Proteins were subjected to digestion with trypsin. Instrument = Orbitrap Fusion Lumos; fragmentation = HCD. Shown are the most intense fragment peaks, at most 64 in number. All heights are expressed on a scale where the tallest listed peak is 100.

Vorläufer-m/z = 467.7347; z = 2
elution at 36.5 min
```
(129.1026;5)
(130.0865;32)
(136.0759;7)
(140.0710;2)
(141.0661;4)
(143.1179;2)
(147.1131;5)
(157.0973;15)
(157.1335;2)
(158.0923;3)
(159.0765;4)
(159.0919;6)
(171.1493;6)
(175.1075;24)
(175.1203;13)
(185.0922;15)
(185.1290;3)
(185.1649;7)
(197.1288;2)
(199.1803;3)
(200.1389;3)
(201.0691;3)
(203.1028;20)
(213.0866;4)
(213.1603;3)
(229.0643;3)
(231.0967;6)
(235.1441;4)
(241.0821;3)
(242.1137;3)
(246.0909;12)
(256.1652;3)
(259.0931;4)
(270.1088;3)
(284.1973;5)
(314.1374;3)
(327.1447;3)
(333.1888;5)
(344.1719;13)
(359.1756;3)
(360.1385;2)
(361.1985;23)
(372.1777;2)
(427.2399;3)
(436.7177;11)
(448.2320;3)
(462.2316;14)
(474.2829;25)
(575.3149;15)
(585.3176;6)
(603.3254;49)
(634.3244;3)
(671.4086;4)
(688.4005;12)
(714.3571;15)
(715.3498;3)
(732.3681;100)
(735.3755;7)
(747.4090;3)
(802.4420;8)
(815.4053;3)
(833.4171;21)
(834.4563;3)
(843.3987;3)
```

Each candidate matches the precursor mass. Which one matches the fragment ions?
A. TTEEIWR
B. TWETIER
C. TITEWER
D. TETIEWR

Option A. Counting the matched b and y ions gives 7 for A, 2 for B, 2 for C and 5 for D.

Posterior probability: 0.99
Peak assignments:
m/z 175.1203: y1
m/z 361.1985: y2
m/z 474.2829: y3
m/z 603.3254: y4
m/z 732.3681: y5
m/z 833.4171: y6
m/z 203.1028: b2
m/z 158.0923: y1-NH3
m/z 344.1719: y2-NH3
m/z 585.3176: y4-H2O
m/z 714.3571: y5-H2O
m/z 815.4053: y6-H2O
m/z 185.0922: b2-H2O
m/z 314.1374: b3-H2O
m/z 175.1075: a2
m/z 213.0866: int TE-H2O
m/z 231.0967: int TE
m/z 241.0821: int EE-H2O
m/z 259.0931: int EE
m/z 360.1385: int TEE
m/z 372.1777: int EEI
m/z 159.0919: imm(W)